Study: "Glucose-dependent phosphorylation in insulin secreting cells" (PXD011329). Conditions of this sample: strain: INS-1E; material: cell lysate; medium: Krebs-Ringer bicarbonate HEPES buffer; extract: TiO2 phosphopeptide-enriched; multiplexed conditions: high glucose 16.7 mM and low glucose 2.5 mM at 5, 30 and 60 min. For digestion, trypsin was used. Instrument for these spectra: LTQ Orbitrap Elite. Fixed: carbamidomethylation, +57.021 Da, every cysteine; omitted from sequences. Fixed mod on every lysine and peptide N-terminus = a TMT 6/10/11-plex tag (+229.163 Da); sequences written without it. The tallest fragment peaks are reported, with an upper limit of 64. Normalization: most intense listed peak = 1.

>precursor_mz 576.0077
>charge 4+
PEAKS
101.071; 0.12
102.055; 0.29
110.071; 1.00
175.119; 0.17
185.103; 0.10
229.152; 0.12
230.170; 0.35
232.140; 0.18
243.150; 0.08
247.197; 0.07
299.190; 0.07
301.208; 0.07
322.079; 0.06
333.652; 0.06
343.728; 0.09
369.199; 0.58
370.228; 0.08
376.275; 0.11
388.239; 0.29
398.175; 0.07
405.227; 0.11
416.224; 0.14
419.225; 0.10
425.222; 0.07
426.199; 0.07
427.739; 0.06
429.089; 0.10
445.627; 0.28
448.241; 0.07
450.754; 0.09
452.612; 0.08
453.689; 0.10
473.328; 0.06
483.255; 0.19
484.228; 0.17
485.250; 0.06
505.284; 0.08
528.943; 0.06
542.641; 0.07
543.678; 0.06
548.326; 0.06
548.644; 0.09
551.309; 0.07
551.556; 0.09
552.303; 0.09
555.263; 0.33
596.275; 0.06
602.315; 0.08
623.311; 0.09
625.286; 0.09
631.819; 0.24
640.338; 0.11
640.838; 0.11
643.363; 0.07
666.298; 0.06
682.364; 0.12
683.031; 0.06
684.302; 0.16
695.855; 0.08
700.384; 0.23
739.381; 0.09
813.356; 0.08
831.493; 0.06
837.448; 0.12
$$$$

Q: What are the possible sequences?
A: ASPASGHQLS[Phospho]DQEEADHGR, firm, 99%

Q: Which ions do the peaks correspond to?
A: 175.12 is y1; 232.14 is y2; 369.20 is y3; 185.10 is y3(2+); 484.23 is y4; 555.26 is y5; 684.30 is y6; 813.36 is y7; 301.21 is b1; 388.24 is b2; 643.36 is b5; 700.38 is b6; 837.45 is b7; 419.23 is b7(2+); 483.26 is b8(2+); 666.30 is y6-H2O; 333.65 is y6-H2O(2+); 398.18 is y7-H2O(2+); 370.23 is b2-H2O; 631.82 is b11-H3PO4(2+); 695.86 is b12-H3PO4(2+); 101.07 is imm. Q; 102.06 is imm. E; 110.07 is imm. H; 230.17 is whole tag

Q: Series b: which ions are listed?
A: b1, b2, b5, b6, b7 and b8.

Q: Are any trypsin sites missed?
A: Count: 0.

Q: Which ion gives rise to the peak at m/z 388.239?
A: The ion at m/z 388.239 is b2, corresponding to the first 2 residues (AS), charge 1+.

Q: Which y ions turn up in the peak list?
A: y1, y2, y3, y4, y5, y6 and y7.